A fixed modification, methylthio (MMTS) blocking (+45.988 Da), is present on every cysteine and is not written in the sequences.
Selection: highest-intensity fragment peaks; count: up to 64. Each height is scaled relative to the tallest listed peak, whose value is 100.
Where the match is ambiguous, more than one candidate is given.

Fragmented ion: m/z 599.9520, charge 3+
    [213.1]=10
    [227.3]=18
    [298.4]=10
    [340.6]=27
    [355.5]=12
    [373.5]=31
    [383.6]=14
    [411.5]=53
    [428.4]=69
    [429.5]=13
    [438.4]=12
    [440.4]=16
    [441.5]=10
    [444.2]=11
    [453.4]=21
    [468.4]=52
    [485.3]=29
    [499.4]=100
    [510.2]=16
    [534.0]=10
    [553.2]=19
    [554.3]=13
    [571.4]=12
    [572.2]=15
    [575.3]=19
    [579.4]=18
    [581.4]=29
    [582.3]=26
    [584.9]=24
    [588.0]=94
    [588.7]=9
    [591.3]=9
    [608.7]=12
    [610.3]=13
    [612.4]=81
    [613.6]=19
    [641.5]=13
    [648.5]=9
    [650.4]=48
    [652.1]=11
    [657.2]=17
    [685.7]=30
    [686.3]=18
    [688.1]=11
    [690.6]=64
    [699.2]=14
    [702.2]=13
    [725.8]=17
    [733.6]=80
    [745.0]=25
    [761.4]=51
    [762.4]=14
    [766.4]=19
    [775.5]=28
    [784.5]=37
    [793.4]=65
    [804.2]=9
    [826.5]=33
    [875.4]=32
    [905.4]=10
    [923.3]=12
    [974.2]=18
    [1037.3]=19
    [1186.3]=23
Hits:
#1 VISNASCTTNCLAPLAK	99%
Calculated mass: 1796.8293 Da
Error: +2.7 ppm
Share of listed intensity explained: 47%
From protein: Glyceraldehyde-3-phosphate dehydrogenase (BEMITA_LOCUS8177, M9V879)
Precursor neutral mass: 1796.834 Da
Stretches of unproven order: V1-I2, S3-A5, C7-T8, P14-A16
Ions assigned: 213.1: b(2), 411.5: b(8)++, 428.4: y(4), 429.5: y(4) isotope, 438.4: y(8)++, 485.3: b(5), 499.4: y(5), 510.2: b(10)-H2O++, 572.2: b(6), 584.9: b(11)-H2O++, 612.4: y(6), 613.6: y(6) isotope, 650.4: b(12)++, 657.2: y(12)++, 685.7: b(13)++, 761.4: y(7), 762.4: y(7) isotope, 793.4: y(15)++, 826.5: b(16)++, 875.4: y(8), 905.4: b(9)-H2O, 923.3: b(9), 1037.3: b(10), 1186.3: b(11)

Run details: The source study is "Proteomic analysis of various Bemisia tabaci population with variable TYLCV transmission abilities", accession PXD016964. Source organism: Bemisia tabaci. The sample: material: whole adult insects; medium: cotton seedlings. Proteins were digested with trypsin. Instrument used: LTQ Orbitrap Velos. MS2 resolution: low (0.5 m/z tolerance).